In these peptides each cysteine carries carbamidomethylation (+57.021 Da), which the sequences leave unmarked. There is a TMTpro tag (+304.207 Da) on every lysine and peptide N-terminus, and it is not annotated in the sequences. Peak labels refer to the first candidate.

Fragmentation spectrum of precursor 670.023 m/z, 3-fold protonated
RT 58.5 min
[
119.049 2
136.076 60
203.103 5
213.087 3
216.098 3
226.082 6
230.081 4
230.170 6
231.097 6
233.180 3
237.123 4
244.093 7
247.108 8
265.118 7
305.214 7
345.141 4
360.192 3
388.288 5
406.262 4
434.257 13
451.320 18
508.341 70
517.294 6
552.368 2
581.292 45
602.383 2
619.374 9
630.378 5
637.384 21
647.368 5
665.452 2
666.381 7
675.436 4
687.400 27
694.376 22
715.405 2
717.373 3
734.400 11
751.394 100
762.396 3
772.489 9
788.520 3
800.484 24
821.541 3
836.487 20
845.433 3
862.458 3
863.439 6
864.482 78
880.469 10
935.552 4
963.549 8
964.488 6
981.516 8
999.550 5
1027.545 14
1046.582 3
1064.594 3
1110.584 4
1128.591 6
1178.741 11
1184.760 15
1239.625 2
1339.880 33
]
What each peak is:
- y1, 451.320
- y2, 508.341
- y3, 637.384
- y5, 880.469
- y6, 981.516
- b1, 434.257
- b2, 581.292
- b3, 694.376
- b4, 751.394
- b5, 864.482
- b6, 1027.545
- b7, 1128.591
- y3-18, 619.374
- y4-17, 734.400
- y5-18, 862.458
- y5-17, 863.439
- y6-17, 964.488
- b2-64, 517.294
- b3-64, 630.378
- b4-64, 687.400
- b5-64, 800.484
- b6-64, 963.549
- b7-64, 1064.594
- b7-18, 1110.584
- b8-18, 1239.625
- a1, 406.262
- a3, 666.381
- a5, 836.487
- a6, 999.550
- TE-28 internal, 203.103
- TE-18 internal, 213.087
- EN-28 internal, 216.098
- EN-18 internal, 226.082
- TE internal, 231.097
- YT-28 internal, 237.123
- EN internal, 244.093
- YT-18 internal, 247.108
- YT internal, 265.118
- TEN internal, 345.141
- immonium Y, 136.076
- cleaved tag, 305.214
Peptide: EM[+15.9949]LGLYTENEGK, 99%
Mods: oxidation on M2; Elemental formula: C75[13C]14H144N16[15N]4O29S; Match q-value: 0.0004; Source protein: Heat shock 70 kDa protein 4 (Hspa4, O88600); Measured neutral mass: 2007.047 Da

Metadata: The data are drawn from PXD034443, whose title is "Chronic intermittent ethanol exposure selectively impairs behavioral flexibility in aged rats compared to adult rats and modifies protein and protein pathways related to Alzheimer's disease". organism=Rattus norvegicus. Recorded for this sample: material: hippocampus; time: young adult (8 weeks old at start); tmt mix: ethanol gavage and water gavage rats; fraction: 20. Digestion of the proteins employed trypsin. Recorded on Q Exactive HF.